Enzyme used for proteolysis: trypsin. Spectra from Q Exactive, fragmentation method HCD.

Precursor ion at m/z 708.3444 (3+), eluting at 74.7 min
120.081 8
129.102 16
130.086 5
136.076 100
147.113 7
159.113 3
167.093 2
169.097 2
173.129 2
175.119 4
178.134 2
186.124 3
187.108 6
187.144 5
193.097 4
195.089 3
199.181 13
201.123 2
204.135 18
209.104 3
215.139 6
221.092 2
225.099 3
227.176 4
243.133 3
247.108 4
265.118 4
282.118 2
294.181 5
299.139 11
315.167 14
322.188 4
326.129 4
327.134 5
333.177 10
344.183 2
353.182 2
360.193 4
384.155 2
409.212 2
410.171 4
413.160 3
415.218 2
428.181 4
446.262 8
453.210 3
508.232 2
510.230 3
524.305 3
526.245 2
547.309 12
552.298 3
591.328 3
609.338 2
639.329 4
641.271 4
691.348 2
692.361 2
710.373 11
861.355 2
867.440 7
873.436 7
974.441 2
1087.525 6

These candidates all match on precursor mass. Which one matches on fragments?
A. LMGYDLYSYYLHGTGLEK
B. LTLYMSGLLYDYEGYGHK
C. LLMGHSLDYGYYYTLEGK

LLMGHSLDYGYYYTLEGK, labeled C.

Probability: 0.99
Matched peaks: imm. Y = 136.076, y2 = 204.135, y1-H2O = 129.102, y3-H2O = 315.167, a2 = 199.181, y5 = 547.309, y6 = 710.373, int. YY-CO = 299.139, y3 = 333.177, y4 = 446.262, b8 = 867.440, y1 = 147.113, y7 = 873.436, b10 = 1087.525, y2-NH3 = 187.108, int. TL = 215.139, int. TL-CO = 187.144, int. YY = 327.134, y1-NH3 = 130.086, b6 = 639.329, int. YG-CO = 193.097, b2 = 227.176, int. YYT-H2O = 410.171, int. MGH = 326.129, int. YYT = 428.181, int. YT = 265.118, int. YT-H2O = 247.108, int. GH = 195.089, y2-H2O = 186.124, b5 = 552.298, int. HS = 225.099, int. HSLD = 453.210, int. LE = 243.133, a5 = 524.305, int. MGHS = 413.160, int. SL-CO = 173.129, int. YGY = 384.155, y6-H2O = 692.361, y3²⁺ = 167.093, int. SL = 201.123, int. YG = 221.092, int. GHS = 282.118, int. TLE = 344.183